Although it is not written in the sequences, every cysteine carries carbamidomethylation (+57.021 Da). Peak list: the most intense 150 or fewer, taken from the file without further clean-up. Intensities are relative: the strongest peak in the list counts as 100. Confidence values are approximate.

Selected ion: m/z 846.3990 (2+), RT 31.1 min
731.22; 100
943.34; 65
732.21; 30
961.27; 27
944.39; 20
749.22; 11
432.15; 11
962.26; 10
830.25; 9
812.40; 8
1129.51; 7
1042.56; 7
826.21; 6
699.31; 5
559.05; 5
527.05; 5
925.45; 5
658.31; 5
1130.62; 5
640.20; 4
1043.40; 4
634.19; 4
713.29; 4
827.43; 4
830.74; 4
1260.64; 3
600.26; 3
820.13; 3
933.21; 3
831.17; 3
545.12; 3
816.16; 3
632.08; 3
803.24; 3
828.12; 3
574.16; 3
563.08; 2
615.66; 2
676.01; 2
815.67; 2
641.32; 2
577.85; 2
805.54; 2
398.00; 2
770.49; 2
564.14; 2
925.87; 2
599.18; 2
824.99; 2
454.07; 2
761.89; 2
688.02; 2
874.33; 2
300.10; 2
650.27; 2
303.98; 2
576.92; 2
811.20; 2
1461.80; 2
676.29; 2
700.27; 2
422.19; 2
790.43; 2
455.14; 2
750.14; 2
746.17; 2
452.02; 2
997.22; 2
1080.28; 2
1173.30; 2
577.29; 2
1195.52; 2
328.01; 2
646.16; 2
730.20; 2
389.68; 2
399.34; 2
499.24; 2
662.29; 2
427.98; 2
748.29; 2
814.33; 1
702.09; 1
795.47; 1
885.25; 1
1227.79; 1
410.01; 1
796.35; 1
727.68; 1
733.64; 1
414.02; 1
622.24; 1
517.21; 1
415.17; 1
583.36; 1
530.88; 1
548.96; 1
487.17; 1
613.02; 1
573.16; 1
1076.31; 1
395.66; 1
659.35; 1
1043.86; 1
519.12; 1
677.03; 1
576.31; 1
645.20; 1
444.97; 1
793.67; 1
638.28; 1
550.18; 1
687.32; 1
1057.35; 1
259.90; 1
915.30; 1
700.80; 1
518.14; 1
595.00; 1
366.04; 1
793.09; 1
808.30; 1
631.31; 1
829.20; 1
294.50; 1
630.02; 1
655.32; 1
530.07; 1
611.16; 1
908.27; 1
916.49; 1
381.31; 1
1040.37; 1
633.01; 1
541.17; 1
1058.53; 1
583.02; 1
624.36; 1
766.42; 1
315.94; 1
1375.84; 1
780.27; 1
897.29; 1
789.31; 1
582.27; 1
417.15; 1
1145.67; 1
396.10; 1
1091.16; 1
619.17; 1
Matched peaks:
432.15 → y4
634.19 → y6
731.22 → y7
943.34 → y9
1042.56 → y10
1129.51 → y11
1260.64 → y12
563.08 → b6
749.22 → b8
961.27 → b10
713.29 → y7-H2O
925.45 → y9-H2O
545.12 → b6-H2O
632.08 → b7-H2O
830.25 → b9-H2O
633.01 → b7-H2O 13C
732.21 → y7 13C
750.14 → b8 13C
944.39 → y9 13C
962.26 → b10 13C
1043.40 → y10 13C
1130.62 → y11 13C
Ranked matches: {"GDSGDMSVVLPSDSLGR": "99%"}
PTMs: none; Calculated mass: 1690.7832 Da; Explained intensity: 60%; Bond coverage: 7 of 16; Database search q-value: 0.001; Neutral mass: 1690.783 Da

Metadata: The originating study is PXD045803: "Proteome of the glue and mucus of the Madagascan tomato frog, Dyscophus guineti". Sample species: Dyscophus guineti. The study asks which proteins give the defensive skin glue of the tomato frog Dyscophus guineti its adhesive properties. Glue (dorsal skin adhesive secretion) and mucus (limb skin secretion) from three adult frogs were compared by label-free shotgun proteomics, searched against a dorsal skin transcriptome. The sample: time: adult. The protease here was trypsin. Instrument: Q Exactive. Fragment masses are of low resolution, good to about 0.5 m/z.